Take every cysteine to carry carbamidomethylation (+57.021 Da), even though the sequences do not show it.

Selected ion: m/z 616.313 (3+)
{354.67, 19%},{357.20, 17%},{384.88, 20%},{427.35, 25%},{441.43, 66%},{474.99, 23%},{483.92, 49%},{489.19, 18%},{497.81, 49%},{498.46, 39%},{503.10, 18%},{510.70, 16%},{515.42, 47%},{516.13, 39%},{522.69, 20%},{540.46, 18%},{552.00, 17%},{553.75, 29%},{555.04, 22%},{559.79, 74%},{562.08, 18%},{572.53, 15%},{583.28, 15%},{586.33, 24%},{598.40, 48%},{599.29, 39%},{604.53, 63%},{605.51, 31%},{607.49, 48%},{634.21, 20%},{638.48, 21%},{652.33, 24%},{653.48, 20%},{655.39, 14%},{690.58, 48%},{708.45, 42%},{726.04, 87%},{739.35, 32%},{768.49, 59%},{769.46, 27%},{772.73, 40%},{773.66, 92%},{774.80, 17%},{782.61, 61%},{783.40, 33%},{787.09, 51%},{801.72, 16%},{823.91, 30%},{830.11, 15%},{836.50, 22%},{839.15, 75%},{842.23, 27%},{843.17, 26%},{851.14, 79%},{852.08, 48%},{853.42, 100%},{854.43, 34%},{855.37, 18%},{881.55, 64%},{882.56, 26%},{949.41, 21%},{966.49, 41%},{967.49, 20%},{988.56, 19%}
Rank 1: DIKPSNLLLNSDCMVK (very high)
PTMs: only the fixed ones
Species: Chlamydomonas reinhardtii
Fragment ions:
y5 652.33
y6 739.35
y7 853.42
y7 2+ 427.35
y8 966.49
y8 2+ 483.92
b3 357.20
b6 655.39
b7 768.49
b7 2+ 384.88
b8 881.55
b8 2+ 441.43
b9 2+ 497.81
b10 2+ 555.04
b11 2+ 598.40
b15 2+ 851.14
y9 2+ or y14 3+ 540.46
b7 M+1 769.46
y7 M+1 854.43
b8 M+1 882.56
y8 M+1 967.49

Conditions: Sample from Chlamydomonas reinhardtii. Recorded for this sample: run type: fraction series; strain: UTEX 2337 (cell wall-less); material: whole cells; extract: nuclear extract (CelLytic PN kit); method: size exclusion fractionation (BioSep-SEC-s4000), Orbitrap Fusion; fraction: 34. Cleaved with trypsin. Fragments were measured at unit resolution, so match them within 0.5 m/z.